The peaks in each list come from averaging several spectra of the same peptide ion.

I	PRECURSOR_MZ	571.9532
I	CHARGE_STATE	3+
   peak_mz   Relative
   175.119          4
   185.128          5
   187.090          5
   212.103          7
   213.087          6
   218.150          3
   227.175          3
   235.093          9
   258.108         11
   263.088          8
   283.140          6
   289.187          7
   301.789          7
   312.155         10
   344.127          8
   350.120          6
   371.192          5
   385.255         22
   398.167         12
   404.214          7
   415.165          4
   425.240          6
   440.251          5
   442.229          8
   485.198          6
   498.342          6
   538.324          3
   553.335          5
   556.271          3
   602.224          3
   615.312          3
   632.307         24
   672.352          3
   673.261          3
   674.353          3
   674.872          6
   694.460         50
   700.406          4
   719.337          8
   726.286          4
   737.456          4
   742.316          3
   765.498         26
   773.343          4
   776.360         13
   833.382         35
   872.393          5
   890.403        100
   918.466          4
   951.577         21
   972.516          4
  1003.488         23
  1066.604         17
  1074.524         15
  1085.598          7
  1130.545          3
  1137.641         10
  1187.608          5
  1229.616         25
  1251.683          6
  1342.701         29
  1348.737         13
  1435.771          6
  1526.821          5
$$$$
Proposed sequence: MM(ox)SPNADWAPVLPIR (prob. 0.75) or M(ox)MSPNADWAPVLPIR (prob. 0.25)
Too few site-determining ions to place the modification firmly.
Protein match: Cell division protein FtsP (ftsP, P26648)
Residues: 119-133
Fragment annotation (first sequence):
- 694.460: y6
- 765.498: y7
- 385.255: y3
- 951.577: y8
- 1066.604: y9
- 1348.737: y12
- 398.167: int. PNAD
- 1137.641: y10
- 283.140: int. PNA
- 1435.771: y13
- 674.872: y12 2+
- 1251.683: y11
- 498.342: y4
- 175.119: y1

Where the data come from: The biological material was derived from Escherichia coli. Fragmentation type: HCD.